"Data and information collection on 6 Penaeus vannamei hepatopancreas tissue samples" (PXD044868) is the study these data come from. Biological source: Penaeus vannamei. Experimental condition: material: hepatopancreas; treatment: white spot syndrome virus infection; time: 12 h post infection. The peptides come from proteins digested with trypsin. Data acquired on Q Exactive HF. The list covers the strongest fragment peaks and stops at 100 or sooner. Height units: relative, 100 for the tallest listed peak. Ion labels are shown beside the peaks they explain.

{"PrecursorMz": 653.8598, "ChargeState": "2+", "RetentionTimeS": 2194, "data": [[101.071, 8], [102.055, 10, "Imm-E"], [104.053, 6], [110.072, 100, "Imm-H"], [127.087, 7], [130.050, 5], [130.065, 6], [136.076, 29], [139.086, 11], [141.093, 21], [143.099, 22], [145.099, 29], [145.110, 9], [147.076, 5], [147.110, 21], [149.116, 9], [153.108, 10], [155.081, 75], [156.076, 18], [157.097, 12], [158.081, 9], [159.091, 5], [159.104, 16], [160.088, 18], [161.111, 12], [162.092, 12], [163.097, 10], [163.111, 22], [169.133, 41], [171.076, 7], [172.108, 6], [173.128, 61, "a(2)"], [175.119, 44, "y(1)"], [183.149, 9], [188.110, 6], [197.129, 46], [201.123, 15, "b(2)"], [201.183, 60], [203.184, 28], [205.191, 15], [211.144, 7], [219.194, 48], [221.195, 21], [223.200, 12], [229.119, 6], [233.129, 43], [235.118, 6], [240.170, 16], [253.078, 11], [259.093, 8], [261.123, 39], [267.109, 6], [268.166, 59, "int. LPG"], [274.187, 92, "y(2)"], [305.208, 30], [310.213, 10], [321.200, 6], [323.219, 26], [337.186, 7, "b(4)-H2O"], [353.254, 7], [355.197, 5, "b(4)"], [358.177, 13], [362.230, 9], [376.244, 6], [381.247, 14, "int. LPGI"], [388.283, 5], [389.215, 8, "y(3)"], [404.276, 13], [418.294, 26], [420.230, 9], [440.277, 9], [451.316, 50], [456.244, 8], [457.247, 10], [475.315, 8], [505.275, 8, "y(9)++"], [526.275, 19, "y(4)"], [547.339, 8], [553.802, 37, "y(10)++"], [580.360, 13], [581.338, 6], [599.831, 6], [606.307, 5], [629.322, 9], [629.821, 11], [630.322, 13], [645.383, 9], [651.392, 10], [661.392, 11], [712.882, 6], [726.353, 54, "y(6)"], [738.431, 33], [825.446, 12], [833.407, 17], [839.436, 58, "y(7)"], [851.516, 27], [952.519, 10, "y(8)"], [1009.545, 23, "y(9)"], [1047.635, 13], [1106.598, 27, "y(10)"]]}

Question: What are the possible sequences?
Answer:
1) SLPGILAEHDVR [99%]

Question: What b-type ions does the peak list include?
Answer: b2 and b4.

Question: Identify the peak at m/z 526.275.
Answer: The peak at m/z 526.275 is assigned to y(4), which represents the last 4 residues (HDVR), charge 1+.

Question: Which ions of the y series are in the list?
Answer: y1, y2, y3, y4, y6, y7, y8, y9 and y10.